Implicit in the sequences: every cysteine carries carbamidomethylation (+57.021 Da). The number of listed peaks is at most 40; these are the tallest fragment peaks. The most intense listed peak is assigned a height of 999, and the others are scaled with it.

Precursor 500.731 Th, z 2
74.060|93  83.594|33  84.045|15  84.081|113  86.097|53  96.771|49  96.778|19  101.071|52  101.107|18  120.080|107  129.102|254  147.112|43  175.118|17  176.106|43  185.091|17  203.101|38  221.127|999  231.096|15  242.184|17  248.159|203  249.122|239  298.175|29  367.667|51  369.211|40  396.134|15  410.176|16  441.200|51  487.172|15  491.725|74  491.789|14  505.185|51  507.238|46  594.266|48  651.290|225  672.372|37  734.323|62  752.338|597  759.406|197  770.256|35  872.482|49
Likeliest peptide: TFTGSSGDTK, high, 99%
Theoretical neutral mass: 999.4509 Da
Intensity explained: 79%
Bond coverage: 6 of 9
Fragment ions: 74.06 is a1, 84.08 is K-NH3 immonium, 101.11 is K immonium, 120.08 is F immonium, 129.10 is y1-H2O, 147.11 is y1, 221.13 is a2, 248.16 is y2, 249.12 is b2, 367.67 is y8-H2O(2+), 441.20 is y9-H2O(2+), 491.73 is precursor-H2O(2+), 507.24 is y5, 594.27 is y6, 651.29 is y7, 734.32 is y8-H2O, 752.34 is y8

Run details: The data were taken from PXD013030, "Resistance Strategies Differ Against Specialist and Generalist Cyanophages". The sample: organism: Synechococcus; treatment: cyanophage infection. The sample was digested using trypsin. MS2 spectra: HCD, acquired on Q Exactive.